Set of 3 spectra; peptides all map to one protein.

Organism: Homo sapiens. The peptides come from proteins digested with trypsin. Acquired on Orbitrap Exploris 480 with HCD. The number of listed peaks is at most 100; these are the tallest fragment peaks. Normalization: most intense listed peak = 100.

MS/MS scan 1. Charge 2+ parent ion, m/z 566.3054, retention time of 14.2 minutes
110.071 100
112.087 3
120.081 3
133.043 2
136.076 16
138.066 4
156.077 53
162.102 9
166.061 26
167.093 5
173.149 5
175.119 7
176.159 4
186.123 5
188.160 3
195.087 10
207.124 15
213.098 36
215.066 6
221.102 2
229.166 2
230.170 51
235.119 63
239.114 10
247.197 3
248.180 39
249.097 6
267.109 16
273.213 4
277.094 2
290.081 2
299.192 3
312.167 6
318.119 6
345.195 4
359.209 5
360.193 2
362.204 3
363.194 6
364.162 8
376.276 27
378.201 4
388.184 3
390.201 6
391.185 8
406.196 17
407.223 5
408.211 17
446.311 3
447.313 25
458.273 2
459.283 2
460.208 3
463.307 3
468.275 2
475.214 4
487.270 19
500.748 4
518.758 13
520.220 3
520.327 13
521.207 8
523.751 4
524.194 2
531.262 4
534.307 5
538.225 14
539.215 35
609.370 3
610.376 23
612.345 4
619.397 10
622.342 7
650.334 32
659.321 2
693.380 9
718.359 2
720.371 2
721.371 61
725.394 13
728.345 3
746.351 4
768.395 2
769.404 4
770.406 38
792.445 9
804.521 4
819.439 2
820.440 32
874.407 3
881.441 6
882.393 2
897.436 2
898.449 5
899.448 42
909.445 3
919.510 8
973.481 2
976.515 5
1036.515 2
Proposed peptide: (+229.16)-EQYAVVGH [99%]
Interpreted peaks:
110.071  immonium H
136.076  immonium Y
138.066  y1-H2O
156.077  y1
195.087  y2-H2O
213.098  y2
230.170  cleaved tag
312.167  y3
359.209  b1
487.270  b2
622.342  a3
650.334  b3
693.380  a4
721.371  b4
792.445  a5
820.440  b5
919.510  b6

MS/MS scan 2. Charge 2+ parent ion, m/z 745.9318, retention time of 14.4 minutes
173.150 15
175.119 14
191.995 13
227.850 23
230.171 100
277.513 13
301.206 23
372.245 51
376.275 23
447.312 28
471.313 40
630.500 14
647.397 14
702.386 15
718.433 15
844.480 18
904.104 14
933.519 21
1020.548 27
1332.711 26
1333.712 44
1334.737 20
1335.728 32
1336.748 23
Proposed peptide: (+229.16)-AAVSGSAAAEAK(+229.16) [99%]
Interpreted peaks:
230.171  cleaved tag
301.206  b1
372.245  b2
376.275  y1
447.312  y2
471.313  b3
647.397  y4
702.386  b6
718.433  y5
844.480  b8
933.519  y8
1020.548  y9

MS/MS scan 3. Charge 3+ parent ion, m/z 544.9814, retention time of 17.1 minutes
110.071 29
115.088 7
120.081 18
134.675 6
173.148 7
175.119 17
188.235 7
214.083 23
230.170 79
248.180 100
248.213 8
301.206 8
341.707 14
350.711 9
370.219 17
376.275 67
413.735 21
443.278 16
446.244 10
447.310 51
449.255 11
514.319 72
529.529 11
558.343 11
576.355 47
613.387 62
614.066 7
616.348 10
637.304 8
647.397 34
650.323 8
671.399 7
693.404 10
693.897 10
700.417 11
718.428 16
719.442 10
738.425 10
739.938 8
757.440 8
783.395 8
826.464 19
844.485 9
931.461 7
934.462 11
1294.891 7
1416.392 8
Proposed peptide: (+229.16)-AAAAVSGSAAAEAK(+229.16) [99%]
Interpreted peaks:
230.170  cleaved tag
301.206  b1
350.711  y5-H2O^2
376.275  y1
443.278  b3
447.310  y2
514.319  b4
558.343  y3-H2O
576.355  y3
613.387  b5
647.397  y4
700.417  b6
718.428  y5
757.440  b7
826.464  b8-H2O

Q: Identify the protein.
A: Attractin (ATRN, O75882).

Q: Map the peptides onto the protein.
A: AAAAVSGSAAAEAK (86-99), AAVSGSAAAEAK (88-99), EQYAVVGH (440-447).

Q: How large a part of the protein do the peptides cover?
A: Residues covered: 22; residues in the protein: 1429; coverage: 2%.